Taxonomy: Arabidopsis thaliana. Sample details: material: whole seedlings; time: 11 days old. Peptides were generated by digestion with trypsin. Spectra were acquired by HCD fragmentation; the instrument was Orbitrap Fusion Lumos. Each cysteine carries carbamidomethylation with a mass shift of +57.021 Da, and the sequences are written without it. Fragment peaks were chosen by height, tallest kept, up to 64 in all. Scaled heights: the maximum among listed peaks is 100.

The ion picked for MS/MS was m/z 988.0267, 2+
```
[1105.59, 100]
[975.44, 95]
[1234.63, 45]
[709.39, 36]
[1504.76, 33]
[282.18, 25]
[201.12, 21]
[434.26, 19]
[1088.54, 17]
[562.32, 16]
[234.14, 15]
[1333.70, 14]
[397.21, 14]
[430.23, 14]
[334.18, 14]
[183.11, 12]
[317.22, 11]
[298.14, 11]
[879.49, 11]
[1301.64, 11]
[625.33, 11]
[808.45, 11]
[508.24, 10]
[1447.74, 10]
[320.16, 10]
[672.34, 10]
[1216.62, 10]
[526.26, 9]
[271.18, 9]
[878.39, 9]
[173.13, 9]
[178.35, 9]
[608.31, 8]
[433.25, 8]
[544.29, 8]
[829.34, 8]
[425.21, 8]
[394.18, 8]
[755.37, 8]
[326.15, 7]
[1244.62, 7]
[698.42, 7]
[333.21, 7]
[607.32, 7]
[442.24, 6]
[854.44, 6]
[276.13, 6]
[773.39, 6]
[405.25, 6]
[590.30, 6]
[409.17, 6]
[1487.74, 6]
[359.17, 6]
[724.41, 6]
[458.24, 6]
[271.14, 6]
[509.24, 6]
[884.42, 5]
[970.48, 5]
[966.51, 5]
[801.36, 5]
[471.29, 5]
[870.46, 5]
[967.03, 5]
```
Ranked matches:
#1 VTVK[+43.0058]GNVEPEAVFQTVSK - 90%
PTMs: carbamylation on K4
Elemental formula: C87H143N23O29
Calculated mass: 1974.0422 Da
Precursor error: -1.7 ppm
Peak identities: 234.14 y2; 333.21 y3; 434.26 y4; 562.32 y5; 709.39 y6; 808.45 y7; 879.49 y8; 1105.59 y10; 1234.63 y11; 1333.70 y12; 1447.74 y13; 1504.76 y14; 201.12 b2; 471.29 b4; 870.46 b8; 1216.62 y11-H2O; 1487.74 y14-NH3; 183.11 b2-H2O; 282.18 b3-H2O; 625.33 b6-NH3; 173.13 a2; 271.14 internal GNV; 271.18 internal VK[+43.0058]; 276.13 internal FQ; 298.14 internal PEA; 442.24 internal VK[+43.0058]GN; 672.34 internal PEAVFQ